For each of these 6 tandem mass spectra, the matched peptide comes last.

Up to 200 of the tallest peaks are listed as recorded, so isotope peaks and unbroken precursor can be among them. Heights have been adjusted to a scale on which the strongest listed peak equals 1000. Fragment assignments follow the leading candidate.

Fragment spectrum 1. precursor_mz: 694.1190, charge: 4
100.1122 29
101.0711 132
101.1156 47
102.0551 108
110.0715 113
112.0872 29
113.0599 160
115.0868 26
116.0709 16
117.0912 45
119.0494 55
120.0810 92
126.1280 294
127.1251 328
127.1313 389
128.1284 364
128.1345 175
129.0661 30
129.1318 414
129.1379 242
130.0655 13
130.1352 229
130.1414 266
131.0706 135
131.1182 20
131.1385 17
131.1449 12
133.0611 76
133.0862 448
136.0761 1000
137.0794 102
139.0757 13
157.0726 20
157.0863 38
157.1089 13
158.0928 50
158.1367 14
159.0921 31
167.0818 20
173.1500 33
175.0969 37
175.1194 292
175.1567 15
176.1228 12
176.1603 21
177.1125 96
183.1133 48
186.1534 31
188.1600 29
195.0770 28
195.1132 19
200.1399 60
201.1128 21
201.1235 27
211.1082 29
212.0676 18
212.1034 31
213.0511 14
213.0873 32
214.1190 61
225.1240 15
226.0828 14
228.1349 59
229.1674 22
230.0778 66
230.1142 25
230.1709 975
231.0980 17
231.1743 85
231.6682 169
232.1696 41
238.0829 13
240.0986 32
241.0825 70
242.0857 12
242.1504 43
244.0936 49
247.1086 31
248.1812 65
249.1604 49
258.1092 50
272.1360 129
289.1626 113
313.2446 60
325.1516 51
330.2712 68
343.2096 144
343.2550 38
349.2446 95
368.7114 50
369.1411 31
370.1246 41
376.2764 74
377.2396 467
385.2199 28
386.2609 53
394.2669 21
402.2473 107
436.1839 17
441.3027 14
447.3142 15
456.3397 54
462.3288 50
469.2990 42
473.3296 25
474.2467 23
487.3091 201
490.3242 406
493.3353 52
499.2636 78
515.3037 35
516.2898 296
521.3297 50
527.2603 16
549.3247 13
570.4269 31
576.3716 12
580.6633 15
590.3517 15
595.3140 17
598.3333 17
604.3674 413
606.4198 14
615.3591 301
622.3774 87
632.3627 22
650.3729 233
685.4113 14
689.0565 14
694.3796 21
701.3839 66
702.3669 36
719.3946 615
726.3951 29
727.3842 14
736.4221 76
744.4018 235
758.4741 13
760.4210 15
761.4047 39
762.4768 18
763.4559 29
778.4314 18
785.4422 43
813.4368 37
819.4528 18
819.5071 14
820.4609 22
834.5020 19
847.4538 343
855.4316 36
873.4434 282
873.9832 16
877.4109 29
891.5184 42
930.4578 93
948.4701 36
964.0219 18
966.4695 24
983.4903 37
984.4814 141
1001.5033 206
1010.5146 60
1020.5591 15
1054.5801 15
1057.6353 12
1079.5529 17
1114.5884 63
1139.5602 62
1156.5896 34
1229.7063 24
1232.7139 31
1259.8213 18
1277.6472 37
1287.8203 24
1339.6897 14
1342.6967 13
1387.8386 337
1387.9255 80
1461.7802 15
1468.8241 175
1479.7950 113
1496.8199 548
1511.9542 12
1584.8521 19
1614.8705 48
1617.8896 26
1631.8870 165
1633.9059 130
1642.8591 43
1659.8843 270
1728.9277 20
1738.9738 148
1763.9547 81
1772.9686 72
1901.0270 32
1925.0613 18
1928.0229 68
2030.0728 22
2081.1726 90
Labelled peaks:
101.07 → imm Q
102.06 → imm E
112.09 → imm R-NH3
120.08 → imm F
126.13 → reporter ion
127.13 → reporter ion
127.13 → reporter ion
128.13 → reporter ion
128.13 → reporter ion
129.13 → reporter ion
129.14 → reporter ion
130.14 → reporter ion
130.14 → reporter ion
131.14 → reporter ion
131.14 → reporter ion
136.08 → imm Y
137.08 → imm Y M+1
157.11 → y1-H2O+
158.09 → y1-NH3+
175.12 → y1+
176.12 → y1+ M+1
200.14 → internal-IN-CO
214.12 → internal-VN
228.13 → internal-IN
230.08 → internal-ND
230.11 → internal-QE-CO
230.17 → whole tag
231.17 → whole tag M+1
240.10 → internal-QE-H2O
242.15 → internal-LQ
244.09 → internal-DQ
258.11 → internal-QE
272.14 → y2-NH3+
289.16 → y2+
349.24 → a1+
377.24 → b1+
385.22 → y3-NH3+
402.25 → y3+
462.33 → a2+
469.30 → internal-EK(tmt)-H2O
487.31 → internal-EK(tmt)
490.32 → b2+
493.34 → internal-K(tmt)Y-CO
499.26 → y4-NH3+
516.29 → y4+
521.33 → internal-K(tmt)Y
576.37 → a3+
598.33 → y5-NH3+
604.37 → b3+
615.36 → y5+
632.36 → internal-YEK(tmt)-H2O
650.37 → internal-YEK(tmt)
701.38 → b4-H2O+
702.37 → b4-NH3+
719.39 → b4+
726.40 → y6-H2O+
744.40 → y6+
762.48 → internal-K(tmt)YLQ
763.46 → internal-EK(tmt)YL
778.43 → internal-QYEK(tmt)
813.44 → internal-YEK(tmt)Y
819.45 → a5+
847.45 → b5+
855.43 → y7-H2O+
873.44 → y7+
983.49 → y8-H2O+
984.48 → y8-NH3+
1001.50 → y8+
1010.51 → b6+
1114.59 → y9+
1139.56 → b7+
1277.65 → y10+
1468.82 → a8+
1479.80 → b8-NH3+
1496.82 → b8+
1617.89 → y11-NH3+
1631.89 → a9+
1642.86 → b9-NH3+
1659.88 → b9+
1763.95 → y12+
1772.97 → b10+
1901.03 → b11+
2030.07 → b12+
Rank 1: (tmt)-FINDQYEK(tmt)YLQEEVNINR
Certainty: 99%
Next best: none
Precursor mass error: -0.7 ppm
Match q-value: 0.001
Residues the ladder does not order: none

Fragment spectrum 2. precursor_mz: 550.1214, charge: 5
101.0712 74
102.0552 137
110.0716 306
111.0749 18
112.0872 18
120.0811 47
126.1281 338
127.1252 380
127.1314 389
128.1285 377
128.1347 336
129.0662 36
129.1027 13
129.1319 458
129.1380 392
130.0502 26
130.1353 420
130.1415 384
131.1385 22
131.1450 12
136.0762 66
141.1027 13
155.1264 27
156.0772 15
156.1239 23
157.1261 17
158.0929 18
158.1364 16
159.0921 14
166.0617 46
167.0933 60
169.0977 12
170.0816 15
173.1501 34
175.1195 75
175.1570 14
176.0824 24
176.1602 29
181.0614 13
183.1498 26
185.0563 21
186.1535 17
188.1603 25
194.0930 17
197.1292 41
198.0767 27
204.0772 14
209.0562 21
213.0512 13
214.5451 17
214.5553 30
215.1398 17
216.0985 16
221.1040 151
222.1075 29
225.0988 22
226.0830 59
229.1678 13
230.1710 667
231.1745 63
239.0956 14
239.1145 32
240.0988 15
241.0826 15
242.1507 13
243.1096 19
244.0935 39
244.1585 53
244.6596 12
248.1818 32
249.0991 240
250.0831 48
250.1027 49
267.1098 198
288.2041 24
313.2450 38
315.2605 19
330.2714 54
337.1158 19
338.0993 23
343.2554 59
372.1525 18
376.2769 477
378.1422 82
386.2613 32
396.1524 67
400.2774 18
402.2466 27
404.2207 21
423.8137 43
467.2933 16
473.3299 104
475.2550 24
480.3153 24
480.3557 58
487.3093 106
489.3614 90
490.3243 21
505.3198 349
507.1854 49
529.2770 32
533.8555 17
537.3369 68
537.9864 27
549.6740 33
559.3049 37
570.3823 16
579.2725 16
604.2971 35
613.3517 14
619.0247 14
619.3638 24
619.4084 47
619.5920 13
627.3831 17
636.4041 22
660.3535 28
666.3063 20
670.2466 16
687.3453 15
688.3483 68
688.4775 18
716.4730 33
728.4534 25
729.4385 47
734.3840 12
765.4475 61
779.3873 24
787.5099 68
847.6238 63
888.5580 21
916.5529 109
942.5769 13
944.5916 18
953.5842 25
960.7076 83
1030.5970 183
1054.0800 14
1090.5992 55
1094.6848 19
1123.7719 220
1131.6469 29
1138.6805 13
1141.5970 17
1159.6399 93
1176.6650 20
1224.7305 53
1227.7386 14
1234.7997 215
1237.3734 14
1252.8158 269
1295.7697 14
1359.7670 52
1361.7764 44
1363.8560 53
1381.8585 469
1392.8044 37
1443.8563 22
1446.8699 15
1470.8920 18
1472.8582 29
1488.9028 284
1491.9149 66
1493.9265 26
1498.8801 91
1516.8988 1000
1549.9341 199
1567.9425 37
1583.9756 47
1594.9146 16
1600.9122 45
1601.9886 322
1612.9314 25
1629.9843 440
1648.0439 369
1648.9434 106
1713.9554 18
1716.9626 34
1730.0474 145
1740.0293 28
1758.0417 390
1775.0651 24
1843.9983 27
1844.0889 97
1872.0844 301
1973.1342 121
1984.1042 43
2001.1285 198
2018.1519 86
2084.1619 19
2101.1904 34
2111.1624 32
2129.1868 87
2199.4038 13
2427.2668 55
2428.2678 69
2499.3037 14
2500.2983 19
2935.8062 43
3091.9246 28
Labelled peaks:
101.07 → imm Q
102.06 → imm E
126.13 → reporter ion
127.13 → reporter ion
127.13 → reporter ion
128.13 → reporter ion
128.13 → reporter ion
129.13 → reporter ion
129.14 → reporter ion
130.14 → reporter ion
130.14 → reporter ion
131.14 → reporter ion
131.15 → reporter ion
230.17 → whole tag
231.17 → whole tag M+1
244.16 → y2-H2O++
244.66 → y2-H2O++ M+1
372.15 → internal-QNE
376.28 → y1+
487.31 → y2-H2O+
505.32 → y2+
559.30 → y7++
688.48 → a2+
716.47 → b2+
728.45 → y4-H2O+
729.44 → y4-NH3+
787.51 → b3+
888.56 → a4+
916.55 → b4+
1030.60 → b5+
1131.65 → a6+
1159.64 → b6+
1488.90 → a7+
1498.88 → b7-H2O+
1516.90 → b7+
1601.99 → a8+
1629.98 → b8+
1730.05 → a9+
1740.03 → b9-H2O+
1758.04 → b9+
1844.09 → a10+
1872.08 → b10+
1973.13 → a11+
1984.10 → b11-NH3+
2001.13 → b11+
2101.19 → a12+
2111.16 → b12-H2O+
2129.19 → b12+
Rank 1: (tmt)-EK(tmt)AENEK(tmt)IQNEQLEK(tmt)
Certainty: 99%
Next best: none
Precursor mass error: +0.8 ppm
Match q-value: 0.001
Residues the ladder does not order: E1-K2

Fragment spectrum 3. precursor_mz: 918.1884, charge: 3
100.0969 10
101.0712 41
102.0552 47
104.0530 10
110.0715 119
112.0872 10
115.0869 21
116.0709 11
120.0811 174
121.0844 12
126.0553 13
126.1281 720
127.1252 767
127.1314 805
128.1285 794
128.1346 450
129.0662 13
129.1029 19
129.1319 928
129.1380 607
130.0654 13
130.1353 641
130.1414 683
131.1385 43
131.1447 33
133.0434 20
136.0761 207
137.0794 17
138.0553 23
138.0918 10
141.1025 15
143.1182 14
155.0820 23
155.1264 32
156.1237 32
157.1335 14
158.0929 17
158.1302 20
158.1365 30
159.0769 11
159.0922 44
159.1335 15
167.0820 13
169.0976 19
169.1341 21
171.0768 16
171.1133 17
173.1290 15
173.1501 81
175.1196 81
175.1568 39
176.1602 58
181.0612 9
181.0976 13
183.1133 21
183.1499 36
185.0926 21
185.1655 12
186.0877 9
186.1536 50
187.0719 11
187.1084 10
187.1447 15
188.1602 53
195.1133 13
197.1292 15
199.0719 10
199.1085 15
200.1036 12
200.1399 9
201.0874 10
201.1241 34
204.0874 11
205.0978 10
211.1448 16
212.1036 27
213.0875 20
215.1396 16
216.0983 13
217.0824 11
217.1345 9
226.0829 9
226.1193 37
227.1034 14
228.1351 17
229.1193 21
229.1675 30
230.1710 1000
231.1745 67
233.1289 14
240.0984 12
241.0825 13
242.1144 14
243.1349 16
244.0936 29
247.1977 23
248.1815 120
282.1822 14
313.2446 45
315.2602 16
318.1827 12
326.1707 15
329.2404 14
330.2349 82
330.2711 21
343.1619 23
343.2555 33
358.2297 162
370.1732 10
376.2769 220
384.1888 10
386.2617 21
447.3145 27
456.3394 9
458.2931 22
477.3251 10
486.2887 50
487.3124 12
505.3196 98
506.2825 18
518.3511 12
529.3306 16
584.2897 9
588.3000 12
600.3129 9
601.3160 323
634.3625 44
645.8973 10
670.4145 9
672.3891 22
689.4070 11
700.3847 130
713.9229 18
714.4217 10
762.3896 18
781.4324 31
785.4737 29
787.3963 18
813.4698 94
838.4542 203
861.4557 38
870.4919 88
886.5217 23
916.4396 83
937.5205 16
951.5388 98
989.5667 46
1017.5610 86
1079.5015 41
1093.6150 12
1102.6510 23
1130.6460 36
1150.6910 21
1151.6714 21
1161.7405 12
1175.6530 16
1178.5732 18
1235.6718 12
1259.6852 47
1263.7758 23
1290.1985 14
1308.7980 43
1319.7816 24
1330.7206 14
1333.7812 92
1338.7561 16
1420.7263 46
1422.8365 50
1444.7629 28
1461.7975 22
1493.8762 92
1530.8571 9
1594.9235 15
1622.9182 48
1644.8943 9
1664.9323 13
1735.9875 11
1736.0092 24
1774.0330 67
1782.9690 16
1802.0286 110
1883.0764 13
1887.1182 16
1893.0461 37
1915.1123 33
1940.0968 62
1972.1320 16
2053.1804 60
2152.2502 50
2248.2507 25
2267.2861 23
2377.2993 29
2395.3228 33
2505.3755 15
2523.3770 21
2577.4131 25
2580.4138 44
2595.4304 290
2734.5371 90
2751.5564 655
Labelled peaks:
101.07 → imm Q
102.06 → imm E
120.08 → imm F
121.08 → imm F M+1
126.13 → reporter ion
127.13 → reporter ion
127.13 → reporter ion
128.13 → reporter ion
128.13 → reporter ion
129.13 → reporter ion
129.14 → reporter ion
130.14 → reporter ion
130.14 → reporter ion
131.14 → reporter ion
131.14 → reporter ion
230.17 → whole tag
231.17 → whole tag M+1
318.18 → internal-LGF
330.23 → a1+
343.16 → internal-QDV
358.23 → b1+
376.28 → y1+
458.29 → a2+
486.29 → b2+
487.31 → y2-H2O+
505.32 → y2+
584.29 → b3-NH3+
601.32 → b3+
634.36 → y3+
645.90 → y7-H2O++
672.39 → a4+
700.38 → b4+
781.43 → y4+
785.47 → a5+
813.47 → b5+
838.45 → y5+
870.49 → b6+
951.54 → y6+
989.57 → a7+
1017.56 → b7+
1102.65 → a8+
1130.65 → b8+
1259.69 → b9+
1308.80 → y7+
1330.72 → b10+
1422.84 → y8+
1444.76 → b11+
1493.88 → y9+
1622.92 → y10+
1736.01 → y11+
1774.03 → a12+
1802.03 → b12+
1883.08 → y12+
1887.12 → a13+
1915.11 → b13+
1940.10 → y13+
1972.13 → b14+
2053.18 → y14+
2152.25 → y15+
2248.25 → b16+
2267.29 → y16+
2377.30 → b17+
2395.32 → y17+
Rank 1: (tmt)-QQDVLGFLEANK(tmt)IGFEEK(tmt)
Certainty: 99%
Next best: none
Precursor mass error: +0.7 ppm
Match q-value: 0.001
Residues the ladder does not order: none

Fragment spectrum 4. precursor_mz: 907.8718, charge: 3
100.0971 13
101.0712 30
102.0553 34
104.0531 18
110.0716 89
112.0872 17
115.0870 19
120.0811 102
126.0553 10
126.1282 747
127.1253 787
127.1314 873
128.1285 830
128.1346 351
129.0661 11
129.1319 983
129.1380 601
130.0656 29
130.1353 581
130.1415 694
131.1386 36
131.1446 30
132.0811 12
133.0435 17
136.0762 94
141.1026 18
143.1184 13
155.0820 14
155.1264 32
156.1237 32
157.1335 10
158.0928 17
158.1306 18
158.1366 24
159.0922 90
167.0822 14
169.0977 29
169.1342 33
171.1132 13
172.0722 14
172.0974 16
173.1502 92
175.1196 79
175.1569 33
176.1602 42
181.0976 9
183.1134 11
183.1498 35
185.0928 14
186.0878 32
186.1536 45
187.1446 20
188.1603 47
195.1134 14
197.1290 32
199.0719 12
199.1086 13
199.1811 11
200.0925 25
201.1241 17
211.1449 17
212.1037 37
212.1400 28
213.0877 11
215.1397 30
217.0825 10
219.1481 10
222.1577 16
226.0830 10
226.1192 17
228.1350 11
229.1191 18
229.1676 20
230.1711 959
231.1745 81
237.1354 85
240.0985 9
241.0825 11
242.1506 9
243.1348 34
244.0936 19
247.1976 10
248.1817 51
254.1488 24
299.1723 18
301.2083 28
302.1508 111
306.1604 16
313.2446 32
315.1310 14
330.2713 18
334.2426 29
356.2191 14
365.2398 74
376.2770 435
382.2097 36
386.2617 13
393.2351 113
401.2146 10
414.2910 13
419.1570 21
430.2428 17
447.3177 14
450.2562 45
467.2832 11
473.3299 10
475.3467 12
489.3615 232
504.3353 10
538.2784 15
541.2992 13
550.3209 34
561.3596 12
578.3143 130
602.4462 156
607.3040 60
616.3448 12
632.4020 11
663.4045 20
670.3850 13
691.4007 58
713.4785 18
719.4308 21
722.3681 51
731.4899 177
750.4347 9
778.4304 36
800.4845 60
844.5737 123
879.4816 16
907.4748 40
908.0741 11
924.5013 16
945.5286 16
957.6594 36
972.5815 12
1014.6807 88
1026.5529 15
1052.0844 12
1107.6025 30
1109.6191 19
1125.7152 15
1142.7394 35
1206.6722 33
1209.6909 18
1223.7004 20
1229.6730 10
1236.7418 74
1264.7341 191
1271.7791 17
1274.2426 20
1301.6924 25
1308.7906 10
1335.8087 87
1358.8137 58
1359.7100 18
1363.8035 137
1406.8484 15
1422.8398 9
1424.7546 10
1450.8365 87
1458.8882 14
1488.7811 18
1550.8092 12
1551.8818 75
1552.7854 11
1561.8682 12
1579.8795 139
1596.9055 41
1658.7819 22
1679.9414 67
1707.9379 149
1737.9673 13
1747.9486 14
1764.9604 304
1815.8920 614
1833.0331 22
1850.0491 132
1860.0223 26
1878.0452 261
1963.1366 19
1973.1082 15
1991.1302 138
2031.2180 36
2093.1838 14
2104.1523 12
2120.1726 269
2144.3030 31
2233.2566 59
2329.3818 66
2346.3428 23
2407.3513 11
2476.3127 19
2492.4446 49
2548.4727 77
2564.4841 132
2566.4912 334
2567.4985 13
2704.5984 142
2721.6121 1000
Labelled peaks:
101.07 → imm Q
102.06 → imm E
126.13 → reporter ion
127.13 → reporter ion
127.13 → reporter ion
128.13 → reporter ion
128.13 → reporter ion
129.13 → reporter ion
129.14 → reporter ion
130.14 → reporter ion
130.14 → reporter ion
131.14 → reporter ion
131.14 → reporter ion
136.08 → imm Y
230.17 → whole tag
231.17 → whole tag M+1
299.17 → internal-GQL
315.13 → internal-EQG
356.22 → internal-LIE
365.24 → a1+
376.28 → y1+
393.24 → b1+
450.26 → b2+
489.36 → y2+
550.32 → a3+
578.31 → b3+
602.45 → y3+
663.40 → a4+
691.40 → b4+
713.48 → y4-H2O+
731.49 → y4+
750.43 → a5+
778.43 → b5+
844.57 → y5+
957.66 → y6+
1014.68 → y7+
1052.08 → b15-NH3++
1125.72 → y8-NH3+
1142.74 → y8+
1236.74 → a7+
1264.73 → b7+
1271.78 → y9+
1335.81 → a8+
1358.81 → y10+
1363.80 → b8+
1422.84 → a9+
1450.84 → b9+
1551.88 → a10+
1561.87 → b10-H2O+
1579.88 → b10+
1679.94 → a11+
1707.94 → b11+
1747.95 → b12-NH3+
1764.96 → b12+
1850.05 → a13+
1860.02 → b13-H2O+
1878.05 → b13+
1963.14 → a14+
1973.11 → b14-H2O+
1991.13 → b14+
2031.22 → y14+
2120.17 → b15+
2144.30 → y15+
2233.26 → b16+
2329.38 → y17+
2346.34 → b17+
2721.61 → p+
Rank 1: (tmt)-YGQLSEK(tmt)VSEQGLIEILK(tmt)
Certainty: 99%
Next best: none
Precursor mass error: +0.1 ppm
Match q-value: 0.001
Residues the ladder does not order: E6-K7

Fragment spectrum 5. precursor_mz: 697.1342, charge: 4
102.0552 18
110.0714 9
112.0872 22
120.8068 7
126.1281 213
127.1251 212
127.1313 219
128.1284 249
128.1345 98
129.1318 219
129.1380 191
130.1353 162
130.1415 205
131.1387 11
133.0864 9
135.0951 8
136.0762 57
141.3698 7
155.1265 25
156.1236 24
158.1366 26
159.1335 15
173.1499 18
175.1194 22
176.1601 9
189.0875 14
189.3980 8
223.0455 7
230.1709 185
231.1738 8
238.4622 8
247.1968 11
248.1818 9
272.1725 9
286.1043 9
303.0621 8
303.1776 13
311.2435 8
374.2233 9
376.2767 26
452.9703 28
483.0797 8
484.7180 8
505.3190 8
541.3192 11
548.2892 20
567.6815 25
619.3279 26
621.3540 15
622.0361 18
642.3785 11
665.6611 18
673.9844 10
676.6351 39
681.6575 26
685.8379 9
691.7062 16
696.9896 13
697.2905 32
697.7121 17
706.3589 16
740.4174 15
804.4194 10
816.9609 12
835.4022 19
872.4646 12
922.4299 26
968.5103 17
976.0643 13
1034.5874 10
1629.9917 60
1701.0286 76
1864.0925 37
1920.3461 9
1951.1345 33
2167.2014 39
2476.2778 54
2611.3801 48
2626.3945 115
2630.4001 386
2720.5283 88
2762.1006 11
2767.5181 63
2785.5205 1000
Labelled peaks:
102.06 → imm E
110.07 → imm H
126.13 → reporter ion
127.13 → reporter ion
127.13 → reporter ion
128.13 → reporter ion
128.13 → reporter ion
129.13 → reporter ion
129.14 → reporter ion
130.14 → reporter ion
130.14 → reporter ion
131.14 → reporter ion
136.08 → imm Y
230.17 → whole tag
231.17 → whole tag M+1
374.22 → b2+
376.28 → y1+
452.97 → y5+++
505.32 → y2+
548.29 → b4+
567.68 → y9+++
619.33 → b5+
622.04 → y10+++
642.38 → y3+
706.36 → b6+
835.40 → b7+
922.43 → b8+
976.06 → y11++
1629.99 → y8+
1701.03 → y9+
1864.09 → y10+
1951.13 → y11+
2167.20 → y13+
2785.52 → p+
Rank 1: (tmt)-SGSSASESYAGSEK(tmt)K(tmt)HEK(tmt)
Certainty: 99%
Next best: none
Precursor mass error: +0.4 ppm
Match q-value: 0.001
Residues the ladder does not order: S1-G2, G11-E13

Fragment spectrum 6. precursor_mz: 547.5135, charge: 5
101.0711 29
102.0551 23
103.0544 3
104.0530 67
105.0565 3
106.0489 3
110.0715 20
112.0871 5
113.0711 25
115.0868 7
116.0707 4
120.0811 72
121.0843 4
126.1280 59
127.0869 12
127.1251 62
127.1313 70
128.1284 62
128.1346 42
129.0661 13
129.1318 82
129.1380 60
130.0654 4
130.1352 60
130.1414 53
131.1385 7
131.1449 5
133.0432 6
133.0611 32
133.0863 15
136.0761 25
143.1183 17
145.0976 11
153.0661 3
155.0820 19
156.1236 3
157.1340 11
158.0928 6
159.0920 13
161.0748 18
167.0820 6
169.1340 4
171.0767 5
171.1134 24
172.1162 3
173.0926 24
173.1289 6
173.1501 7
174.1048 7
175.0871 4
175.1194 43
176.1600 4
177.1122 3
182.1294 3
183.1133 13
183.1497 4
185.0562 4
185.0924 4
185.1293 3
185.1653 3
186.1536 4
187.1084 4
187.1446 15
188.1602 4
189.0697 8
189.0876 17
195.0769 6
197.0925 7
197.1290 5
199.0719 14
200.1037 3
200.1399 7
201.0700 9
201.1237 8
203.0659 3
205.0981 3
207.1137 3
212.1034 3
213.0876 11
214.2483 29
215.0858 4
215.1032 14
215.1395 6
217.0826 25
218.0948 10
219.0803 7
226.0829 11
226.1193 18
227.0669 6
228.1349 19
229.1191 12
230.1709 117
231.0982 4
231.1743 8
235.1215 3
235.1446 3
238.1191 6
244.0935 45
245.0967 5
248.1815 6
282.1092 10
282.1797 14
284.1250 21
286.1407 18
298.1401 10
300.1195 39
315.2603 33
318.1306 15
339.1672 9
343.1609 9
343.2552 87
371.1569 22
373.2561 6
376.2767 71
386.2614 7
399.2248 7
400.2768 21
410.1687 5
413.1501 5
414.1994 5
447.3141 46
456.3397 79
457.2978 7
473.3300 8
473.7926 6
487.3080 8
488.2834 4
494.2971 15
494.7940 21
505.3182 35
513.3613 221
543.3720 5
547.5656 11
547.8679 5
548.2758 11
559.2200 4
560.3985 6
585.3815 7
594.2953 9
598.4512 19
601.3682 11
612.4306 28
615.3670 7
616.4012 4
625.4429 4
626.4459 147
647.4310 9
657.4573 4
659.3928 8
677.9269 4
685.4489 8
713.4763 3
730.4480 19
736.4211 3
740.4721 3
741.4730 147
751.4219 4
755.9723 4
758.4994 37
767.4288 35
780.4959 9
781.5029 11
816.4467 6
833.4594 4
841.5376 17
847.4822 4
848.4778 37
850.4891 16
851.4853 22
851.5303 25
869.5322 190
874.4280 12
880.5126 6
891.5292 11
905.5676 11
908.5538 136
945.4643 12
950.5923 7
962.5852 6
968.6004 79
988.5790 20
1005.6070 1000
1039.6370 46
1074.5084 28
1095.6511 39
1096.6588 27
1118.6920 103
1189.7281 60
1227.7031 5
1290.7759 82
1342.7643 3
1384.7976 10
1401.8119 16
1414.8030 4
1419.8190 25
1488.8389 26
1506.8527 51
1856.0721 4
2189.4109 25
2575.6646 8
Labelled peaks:
101.07 → imm Q
102.06 → imm E
104.05 → imm M
105.06 → imm M M+1
112.09 → imm R-NH3
120.08 → imm F
121.08 → imm F M+1
126.13 → reporter ion
127.09 → internal-PG-CO
127.13 → reporter ion
127.13 → reporter ion
128.13 → reporter ion
128.13 → reporter ion
129.07 → internal-AG
129.13 → reporter ion
129.14 → reporter ion
130.14 → reporter ion
130.14 → reporter ion
131.14 → reporter ion
131.14 → reporter ion
143.12 → internal-IG-CO
145.10 → internal-TA-CO
155.08 → internal-PG
157.13 → internal-AL-CO
158.09 → y1-NH3+
161.07 → internal-GM-CO
171.11 → internal-IG
172.12 → internal-IG M+1
173.09 → internal-TA
175.12 → y1+
185.13 → internal-AL
189.07 → internal-GM
189.09 → internal-SE-CO
199.07 → internal-SE-H2O
200.14 → internal-QV-CO
201.07 → internal-MS-H2O
201.12 → internal-LD-CO
213.09 → internal-ET-H2O
217.08 → internal-SE
219.08 → internal-MS
226.12 → internal-PGA
228.13 → internal-QV
229.12 → internal-LD
230.17 → whole tag
231.10 → internal-ET
231.17 → whole tag M+1
244.09 → internal-DQ
245.10 → internal-DQ M+1
282.18 → internal-ALP
286.14 → internal-GLD
300.12 → internal-SET-H2O
315.26 → a1+
318.13 → internal-SET
343.16 → internal-DQV
343.26 → b1+
399.22 → internal-IGLD
414.20 → internal-GLDQ
456.34 → b2+
494.30 → y7-H2O++
494.79 → y7-NH3++
513.36 → b3+
598.45 → a4+
616.40 → y3-NH3+
626.45 → b4+
713.48 → a5+
730.45 → internal-PGAFK(tmt)
741.47 → b5+
780.50 → y4+
841.54 → a6+
851.53 → y5+
869.53 → b6+
891.53 → y6-NH3+
908.55 → y6+
950.59 → b7-H2O+
968.60 → b7+
988.58 → y7-NH3+
1005.61 → y7+
1039.64 → b8+
1118.69 → y8+
1189.73 → y9+
1227.70 → b10+
1290.78 → y10+
1401.81 → y11-H2O+
1419.82 → y11+
1488.84 → y12-H2O+
1506.85 → y12+
Rank 1: (tmt)-IIGLDQVAGMSETALPGAFK(tmt)TR
Certainty: 99%
Next best: none
Precursor mass error: +0.4 ppm
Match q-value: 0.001
Residues the ladder does not order: G9-M10, F19-T21

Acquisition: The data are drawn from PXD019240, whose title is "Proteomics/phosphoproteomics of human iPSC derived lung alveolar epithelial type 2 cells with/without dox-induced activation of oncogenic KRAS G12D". Biological source: Homo sapiens. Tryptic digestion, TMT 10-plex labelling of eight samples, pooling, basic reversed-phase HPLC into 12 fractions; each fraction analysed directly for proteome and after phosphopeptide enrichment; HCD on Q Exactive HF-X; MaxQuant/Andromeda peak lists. The digestion used trypsin. Note that the instrument was Q Exactive HF-X. The peak lists were processed by MaxQuant, which moves fragments of known charge to their 1+ m/z.